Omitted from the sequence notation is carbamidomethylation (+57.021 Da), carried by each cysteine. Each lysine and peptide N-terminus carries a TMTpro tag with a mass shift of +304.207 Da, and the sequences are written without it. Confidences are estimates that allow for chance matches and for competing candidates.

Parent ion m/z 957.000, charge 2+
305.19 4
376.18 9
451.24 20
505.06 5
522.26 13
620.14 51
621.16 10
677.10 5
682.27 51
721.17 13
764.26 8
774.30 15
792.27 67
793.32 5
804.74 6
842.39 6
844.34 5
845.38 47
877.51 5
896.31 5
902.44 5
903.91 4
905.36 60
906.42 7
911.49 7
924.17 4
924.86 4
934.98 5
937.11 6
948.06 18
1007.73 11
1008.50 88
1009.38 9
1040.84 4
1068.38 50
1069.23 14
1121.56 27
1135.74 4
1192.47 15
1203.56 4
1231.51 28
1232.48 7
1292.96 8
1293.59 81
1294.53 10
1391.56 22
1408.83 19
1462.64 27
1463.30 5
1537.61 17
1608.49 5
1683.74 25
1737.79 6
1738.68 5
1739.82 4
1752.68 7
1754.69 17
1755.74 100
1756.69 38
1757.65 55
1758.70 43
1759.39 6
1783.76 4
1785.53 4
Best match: AEDTALYYCAK
Conf.: 99%
Modified residues: only the fixed ones
Monoisotopic mass: 1911.9897 Da
Matched intensity: 64%
Backbone bonds with an ion: 9 of 10
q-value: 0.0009
Observed mass: 1911.985 Da
Order taken from the database: E2-D3
Assignments: 376.18 -> b1 | 451.24 -> y1 | 522.26 -> y2 | 620.14 -> b3 | 621.16 -> b3 13C | 682.27 -> y3 | 721.17 -> b4 | 764.26 -> a5 | 774.30 -> b5-H2O | 792.27 -> b5 | 793.32 -> b5 13C | 845.38 -> y4 | 905.36 -> b6 | 906.42 -> b6 13C | 948.06 -> p-H2O²⁺ | 1008.50 -> y5 | 1009.38 -> y5 13C | 1068.38 -> b7 | 1069.23 -> b7 13C | 1121.56 -> y6 | 1192.47 -> y7 | 1203.56 -> a8 | 1231.51 -> b8 | 1232.48 -> b8 13C | 1293.59 -> y8 | 1294.53 -> y8 13C | 1391.56 -> b9 | 1462.64 -> b10 | 1537.61 -> y10

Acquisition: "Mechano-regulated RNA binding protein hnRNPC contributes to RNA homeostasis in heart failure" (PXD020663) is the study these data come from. Organism(s): Homo sapiens. Digestion enzyme: trypsin. Acquisition details: instrument Orbitrap Fusion Lumos, fragmentation CID. MS2 resolution: low (0.5 m/z tolerance).